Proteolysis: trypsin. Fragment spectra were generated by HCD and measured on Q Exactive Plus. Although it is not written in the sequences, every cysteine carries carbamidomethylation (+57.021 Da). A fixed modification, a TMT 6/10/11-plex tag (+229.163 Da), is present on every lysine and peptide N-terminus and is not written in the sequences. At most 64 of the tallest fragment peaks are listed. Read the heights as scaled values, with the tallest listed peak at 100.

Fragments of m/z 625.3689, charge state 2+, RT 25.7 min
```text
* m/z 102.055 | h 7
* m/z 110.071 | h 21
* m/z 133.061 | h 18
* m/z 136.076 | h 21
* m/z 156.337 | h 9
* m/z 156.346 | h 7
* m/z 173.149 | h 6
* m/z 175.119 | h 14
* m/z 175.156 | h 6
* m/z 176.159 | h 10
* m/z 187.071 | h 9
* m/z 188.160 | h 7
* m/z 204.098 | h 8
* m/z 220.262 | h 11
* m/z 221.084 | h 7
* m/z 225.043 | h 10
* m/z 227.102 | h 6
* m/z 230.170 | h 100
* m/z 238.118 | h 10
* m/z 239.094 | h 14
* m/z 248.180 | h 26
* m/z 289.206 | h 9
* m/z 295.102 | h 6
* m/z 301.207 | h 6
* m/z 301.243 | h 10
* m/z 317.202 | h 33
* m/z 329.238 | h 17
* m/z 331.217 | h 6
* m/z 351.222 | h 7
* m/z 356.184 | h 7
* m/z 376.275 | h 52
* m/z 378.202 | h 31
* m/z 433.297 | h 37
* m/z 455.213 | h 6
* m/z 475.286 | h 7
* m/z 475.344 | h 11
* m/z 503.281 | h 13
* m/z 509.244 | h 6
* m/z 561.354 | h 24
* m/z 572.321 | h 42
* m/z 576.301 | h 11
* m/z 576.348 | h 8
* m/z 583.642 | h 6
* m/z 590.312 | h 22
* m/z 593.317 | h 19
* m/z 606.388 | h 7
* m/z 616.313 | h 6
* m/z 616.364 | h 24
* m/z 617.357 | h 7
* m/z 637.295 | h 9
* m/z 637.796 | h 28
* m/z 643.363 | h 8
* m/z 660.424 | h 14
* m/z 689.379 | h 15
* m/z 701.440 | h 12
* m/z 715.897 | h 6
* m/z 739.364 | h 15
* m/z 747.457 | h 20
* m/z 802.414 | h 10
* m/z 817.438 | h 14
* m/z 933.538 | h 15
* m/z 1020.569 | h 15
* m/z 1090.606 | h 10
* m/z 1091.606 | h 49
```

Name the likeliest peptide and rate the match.
1) SWSVQGK [99%]

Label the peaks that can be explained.
230.170 → whole tag
289.206 → a1
317.202 → b1
376.275 → y1
433.297 → y2
475.286 → a2
503.281 → b2
561.354 → y3
590.312 → b3
616.364 → parent-H2O++
660.424 → y4
689.379 → b4
747.457 → y5
817.438 → b5
933.538 → y6

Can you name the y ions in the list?
y1, y2, y3, y4, y5 and y6.